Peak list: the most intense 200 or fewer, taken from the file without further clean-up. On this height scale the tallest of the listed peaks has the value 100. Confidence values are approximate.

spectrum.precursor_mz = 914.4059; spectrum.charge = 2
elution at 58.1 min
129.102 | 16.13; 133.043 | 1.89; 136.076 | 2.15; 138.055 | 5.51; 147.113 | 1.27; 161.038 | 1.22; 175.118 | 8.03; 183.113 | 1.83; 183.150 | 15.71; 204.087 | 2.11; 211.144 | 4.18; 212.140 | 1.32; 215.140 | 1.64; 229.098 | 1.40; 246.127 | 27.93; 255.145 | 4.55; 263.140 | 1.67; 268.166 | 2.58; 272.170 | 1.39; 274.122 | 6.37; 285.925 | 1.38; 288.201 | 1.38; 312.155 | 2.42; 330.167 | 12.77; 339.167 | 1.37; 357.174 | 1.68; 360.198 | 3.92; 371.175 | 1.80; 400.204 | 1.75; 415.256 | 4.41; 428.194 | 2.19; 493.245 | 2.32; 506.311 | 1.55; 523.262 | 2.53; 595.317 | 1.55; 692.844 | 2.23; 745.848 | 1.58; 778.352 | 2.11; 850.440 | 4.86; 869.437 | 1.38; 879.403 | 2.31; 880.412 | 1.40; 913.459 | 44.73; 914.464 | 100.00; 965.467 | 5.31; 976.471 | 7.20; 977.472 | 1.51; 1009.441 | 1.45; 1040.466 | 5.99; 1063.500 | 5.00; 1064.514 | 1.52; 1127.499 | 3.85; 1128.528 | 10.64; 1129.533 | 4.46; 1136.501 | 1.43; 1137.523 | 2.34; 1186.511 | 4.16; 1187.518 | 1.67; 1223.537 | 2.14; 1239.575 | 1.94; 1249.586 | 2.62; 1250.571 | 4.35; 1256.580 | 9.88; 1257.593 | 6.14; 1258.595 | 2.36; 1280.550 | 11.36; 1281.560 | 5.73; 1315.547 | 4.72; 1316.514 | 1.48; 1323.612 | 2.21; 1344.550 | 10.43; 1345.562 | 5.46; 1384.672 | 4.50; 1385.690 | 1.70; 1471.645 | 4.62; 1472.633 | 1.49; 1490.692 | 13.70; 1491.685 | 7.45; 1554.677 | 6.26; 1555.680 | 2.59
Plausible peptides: {"C[Carbamidomethyl]IPIGC[Carbamidomethyl]SPC[Carbamidomethyl]M[Oxidation]IYGQR": 0.99}
Precursor mass error: +2.0 ppm | Bond coverage: 8 of 14 | From protein: Uncharacterized protein (DPMN_031324, A0A9D4RH80) | Location: 678-692 | Species: Dreissena polymorpha | Order not fixed by the main ion series: C1-I2, G5-C6, P8-I11, G13-Q14
Peak labels:
133.043 a1
136.076 imm. Y
175.118 y1
246.127 a2
268.166 int(PIG)
274.122 b2
360.198 y3
371.175 b3
428.194 int(PIGC[Carbamidomethyl])
523.262 y4
976.471 y8-CH4SO
977.472 y8-CH4SO M+1
1040.466 y8
1063.500 y9-CH4SO
1127.499 y9
1223.537 y10-CH4SO
1280.550 y11-CH4SO
1281.560 y11-CH4SO M+1
1344.550 y11
1345.562 y11 M+1
1490.692 y13-CH4SO
1491.685 y13-CH4SO M+1
1554.677 y13
1555.680 y13 M+1

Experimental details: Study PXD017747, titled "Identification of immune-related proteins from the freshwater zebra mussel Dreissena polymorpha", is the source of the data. Source organism: Dreissena polymorpha. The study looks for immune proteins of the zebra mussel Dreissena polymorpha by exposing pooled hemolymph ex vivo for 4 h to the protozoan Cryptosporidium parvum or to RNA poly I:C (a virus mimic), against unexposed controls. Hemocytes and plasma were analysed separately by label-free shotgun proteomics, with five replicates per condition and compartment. The peptides come from proteins digested with trypsin. Mass spectrometer used: Q Exactive HF.